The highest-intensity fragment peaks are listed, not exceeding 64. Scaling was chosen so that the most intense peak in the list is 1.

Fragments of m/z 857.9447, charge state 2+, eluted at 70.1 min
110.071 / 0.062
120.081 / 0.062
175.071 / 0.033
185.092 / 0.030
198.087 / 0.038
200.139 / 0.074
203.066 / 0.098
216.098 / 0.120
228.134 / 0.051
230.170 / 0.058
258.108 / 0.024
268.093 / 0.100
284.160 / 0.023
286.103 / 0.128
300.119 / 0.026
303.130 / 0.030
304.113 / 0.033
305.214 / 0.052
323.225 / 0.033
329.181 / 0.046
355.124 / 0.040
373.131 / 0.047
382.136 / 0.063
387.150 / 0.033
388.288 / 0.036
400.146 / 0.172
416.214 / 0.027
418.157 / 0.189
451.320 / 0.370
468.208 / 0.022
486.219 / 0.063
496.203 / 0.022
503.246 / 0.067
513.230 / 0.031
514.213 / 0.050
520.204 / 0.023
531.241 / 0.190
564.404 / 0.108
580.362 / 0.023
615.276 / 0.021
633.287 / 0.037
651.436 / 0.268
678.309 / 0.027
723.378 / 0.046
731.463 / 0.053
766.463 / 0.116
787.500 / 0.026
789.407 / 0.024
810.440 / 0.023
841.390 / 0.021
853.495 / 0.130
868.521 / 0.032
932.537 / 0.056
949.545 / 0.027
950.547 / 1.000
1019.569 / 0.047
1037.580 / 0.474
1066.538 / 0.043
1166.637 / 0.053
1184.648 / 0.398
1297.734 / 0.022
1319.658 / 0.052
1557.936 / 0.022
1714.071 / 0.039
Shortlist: {"DSTNIFSPSDSLK[TMTpro]": "99%"}
Precursor error: +0.2 ppm
Share of listed intensity explained: 81%
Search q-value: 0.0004
Protein match: Ataxin-10 (Atxn10, Q9ER24)
Location: 346-358
Precursor neutral mass: 1713.875 Da
Order taken from the database: D1-S2
Peak labels: y6 (950.547), y7 (1037.580), y8 (1184.648), y1 (451.320), y3 (651.436), b5 (531.241), b4 (418.157), b4-H2O (400.146), y5 (853.495), b3-H2O (286.103), TN internal (216.098), y4 (766.463), y2 (564.404), b2 (203.066), NI-CO internal (200.139), a5 (503.246), Imm-F (120.081), y6-H2O (932.537), y8-H2O (1166.637), intact tag (305.214), NI internal (228.134), b5-NH3 (514.213), y7-H2O (1019.569), TNI internal (329.181), TN-H2O internal (198.087), a2 (175.071), SPSD internal (387.150), b3 (304.113), b5-H2O (513.230), STN internal (303.130), SP internal (185.092), b6 (678.309), STNI internal (416.214), PSD internal (300.119), y9 (1297.734)

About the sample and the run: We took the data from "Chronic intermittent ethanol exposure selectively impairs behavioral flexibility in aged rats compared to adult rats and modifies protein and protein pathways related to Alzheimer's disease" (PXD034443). Sampled organism(s): Rattus norvegicus. Recorded for this sample: material: hippocampus; time: young adult (8 weeks old at start); tmt mix: ethanol gavage and water gavage rats; fraction: 18. Digestion: trypsin. What were the spectra measured on? Q Exactive HF.